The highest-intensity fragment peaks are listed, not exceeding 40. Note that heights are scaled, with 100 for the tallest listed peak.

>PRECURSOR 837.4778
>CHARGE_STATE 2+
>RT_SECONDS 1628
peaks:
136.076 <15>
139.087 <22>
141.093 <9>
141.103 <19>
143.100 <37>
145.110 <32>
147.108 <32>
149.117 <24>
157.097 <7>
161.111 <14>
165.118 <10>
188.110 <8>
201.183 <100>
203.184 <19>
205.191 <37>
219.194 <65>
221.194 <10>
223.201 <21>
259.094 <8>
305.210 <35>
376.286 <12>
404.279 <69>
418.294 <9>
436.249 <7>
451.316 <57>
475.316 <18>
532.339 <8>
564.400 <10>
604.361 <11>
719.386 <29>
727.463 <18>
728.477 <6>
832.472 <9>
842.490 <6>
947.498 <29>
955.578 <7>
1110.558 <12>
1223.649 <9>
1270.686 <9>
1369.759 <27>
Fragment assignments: 451.316 = y1 +K(itraq8), 564.400 = y2 +L, 727.463 = y3 +Y, 842.490 = y4 +D, 955.578 = y5 +I, 1270.686 = y8 +AED, 404.279 = b1 +(itraq8)-V, 475.316 = b2 +A, 604.361 = b3 +E, 719.386 = b4 +D, 832.472 = b5 +I, 947.498 = b6 +D, 1110.558 = b7 +Y, 1223.649 = b8 +L, 376.286 = a1, 136.076 = Imm-Y, 305.210 = tag ion
Top hit: (itraq8)-VAEDIDYLK(itraq8) (99%)
Calculated monoisotopic mass: 1672.9497 Da | Explained intensity: 40% | Backbone bonds with an ion: 8 of 8 | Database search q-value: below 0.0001 | Protein match: NADH dehydrogenase [ubiquinone] 1 alpha subcomplex subunit 10, mitochondrial (A0A3Q1EU96) | Position in protein: 269-277 | Organism: Acanthochromis polyacanthus | Precursor neutral mass: 1672.941 Da

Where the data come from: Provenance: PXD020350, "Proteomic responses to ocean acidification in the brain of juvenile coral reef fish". The sample under study is from Acanthochromis polyacanthus. Conditions of this sample: material: whole brain; time: juvenile, 5 weeks old; extract: protein, tryptic peptides, SCX fractionated; mixed channels: control and elevated CO2 (short-term, long-term, inter-generational) for sensitive and tolerant parental phenotypes. For digestion, trypsin was used. Instrument: Q Exactive HF.